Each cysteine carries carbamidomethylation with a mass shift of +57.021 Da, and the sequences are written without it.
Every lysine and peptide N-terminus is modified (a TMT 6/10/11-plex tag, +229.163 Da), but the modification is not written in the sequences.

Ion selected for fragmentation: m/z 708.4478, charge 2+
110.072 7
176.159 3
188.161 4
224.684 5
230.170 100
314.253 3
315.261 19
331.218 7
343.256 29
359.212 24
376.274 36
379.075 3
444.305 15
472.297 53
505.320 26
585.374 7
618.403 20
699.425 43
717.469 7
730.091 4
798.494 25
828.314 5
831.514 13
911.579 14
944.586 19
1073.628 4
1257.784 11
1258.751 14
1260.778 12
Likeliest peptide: LEINVLEK
Confidence: 99%
Modifications: only the fixed ones
Chemical formula: C59[13C]8H116N12[15N]2O18
Cleavages seen: 7 of 7
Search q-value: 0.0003
Taxon: Homo sapiens
Residues the ladder does not order: none
Ion assignments: intact tag (230.170) | a1 (315.261) | b1 (343.256) | y1 (376.274) | a2 (444.305) | b2 (472.297) | y2 (505.320) | b3 (585.374) | y3 (618.403) | b4 (699.425) | y4 (717.469) | b5 (798.494) | y5 (831.514) | b6 (911.579) | y6 (944.586) | y7 (1073.628)

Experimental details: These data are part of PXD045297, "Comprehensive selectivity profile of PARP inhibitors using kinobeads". The sample was taken from Homo sapiens. Kinobeads competition pull-down with PARP inhibitors (olaparib, talazoparib, niraparib) in a lysate mix of human cell lines and placenta, in a 9-point dose-response with TMT quantification. The aim is to find kinase off-targets of each inhibitor. Sample conditions: material: lysate mix of HEK293, K-562, HepG2 cells and placenta; method: kinobeads pull-down, TMT labelled. Enzyme used for proteolysis: trypsin.